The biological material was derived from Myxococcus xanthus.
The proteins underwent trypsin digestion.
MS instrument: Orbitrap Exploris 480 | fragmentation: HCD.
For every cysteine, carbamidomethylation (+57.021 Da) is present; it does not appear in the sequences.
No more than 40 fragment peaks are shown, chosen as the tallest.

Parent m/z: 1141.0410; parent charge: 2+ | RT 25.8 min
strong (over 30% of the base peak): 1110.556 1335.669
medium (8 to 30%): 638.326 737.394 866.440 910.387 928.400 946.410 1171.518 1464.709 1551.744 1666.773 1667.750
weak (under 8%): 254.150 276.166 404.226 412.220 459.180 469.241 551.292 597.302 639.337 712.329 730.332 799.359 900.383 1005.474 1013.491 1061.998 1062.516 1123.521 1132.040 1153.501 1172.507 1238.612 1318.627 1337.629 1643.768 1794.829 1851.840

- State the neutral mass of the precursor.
  Taking the proton mass 1.00728 off the m/z and then multiplying by 2 gives 2280.067 Da.

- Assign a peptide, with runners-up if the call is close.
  {"GTLGTGQDSEPQPFEVSFQTR": "99%"}

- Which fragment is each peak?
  [(276.166, "y2"), (404.226, "y3"), (551.292, "y4"), (638.326, "y5"), (737.394, "y6"), (866.440, "y7"), (1013.491, "y8"), (1110.556, "y9"), (1238.612, "y10"), (1335.669, "y11"), (1464.709, "y12"), (1551.744, "y13"), (1666.773, "y14"), (1794.829, "y15"), (1851.840, "y16"), (1005.474, "y18^2"), (1061.998, "y19^2"), (730.332, "b8"), (946.410, "b10"), (1171.518, "b12"), (1643.768, "b16"), (1318.627, "y11-NH3"), (254.150, "b3-H2O"), (412.220, "b5-H2O"), (469.241, "b6-H2O"), (597.302, "b7-H2O"), (712.329, "b8-H2O"), (799.359, "b9-H2O"), (928.400, "b10-H2O"), (1153.501, "b12-H2O"), (1132.040, "precursor-H2O^2")]

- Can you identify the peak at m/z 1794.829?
  m/z 1794.829 corresponds to y15, i.e. the last 15 residues (QDSEPQPFEVSFQTR), charge 1+.

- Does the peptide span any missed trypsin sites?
  None present.

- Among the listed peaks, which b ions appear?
  b8, b10, b12 and b16.